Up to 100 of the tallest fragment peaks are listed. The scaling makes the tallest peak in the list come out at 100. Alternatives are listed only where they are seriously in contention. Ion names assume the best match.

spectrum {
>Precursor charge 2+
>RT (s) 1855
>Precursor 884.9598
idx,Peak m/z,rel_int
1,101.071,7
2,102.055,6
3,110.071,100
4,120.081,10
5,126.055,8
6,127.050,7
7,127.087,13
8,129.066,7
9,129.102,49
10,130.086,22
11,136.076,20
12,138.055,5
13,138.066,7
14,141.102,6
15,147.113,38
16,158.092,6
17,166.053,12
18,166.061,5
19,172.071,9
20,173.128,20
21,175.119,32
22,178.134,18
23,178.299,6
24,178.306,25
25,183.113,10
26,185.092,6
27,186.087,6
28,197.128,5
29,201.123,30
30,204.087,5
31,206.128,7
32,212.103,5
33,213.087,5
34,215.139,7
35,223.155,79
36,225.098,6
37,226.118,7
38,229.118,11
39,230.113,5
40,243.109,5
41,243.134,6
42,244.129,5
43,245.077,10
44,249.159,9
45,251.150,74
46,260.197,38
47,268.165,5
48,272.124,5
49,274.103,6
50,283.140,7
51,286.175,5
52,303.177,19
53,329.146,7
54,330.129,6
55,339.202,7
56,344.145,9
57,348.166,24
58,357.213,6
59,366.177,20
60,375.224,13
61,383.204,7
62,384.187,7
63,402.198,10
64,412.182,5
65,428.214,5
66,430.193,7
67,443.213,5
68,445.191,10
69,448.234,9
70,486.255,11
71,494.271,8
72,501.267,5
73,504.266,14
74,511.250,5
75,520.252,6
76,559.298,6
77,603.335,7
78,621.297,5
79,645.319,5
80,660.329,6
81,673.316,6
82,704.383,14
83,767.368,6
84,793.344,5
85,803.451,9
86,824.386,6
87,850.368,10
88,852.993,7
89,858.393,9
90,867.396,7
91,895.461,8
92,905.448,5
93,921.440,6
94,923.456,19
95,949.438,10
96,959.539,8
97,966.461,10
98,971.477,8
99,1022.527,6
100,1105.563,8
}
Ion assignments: no assignments
Leading candidate: no peptide assigned

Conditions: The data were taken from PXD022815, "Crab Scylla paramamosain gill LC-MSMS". Species of origin: Scylla paramamosain. The sample was digested using trypsin. For these measurements the instrument was Orbitrap Fusion Lumos and fragmentation was done by HCD.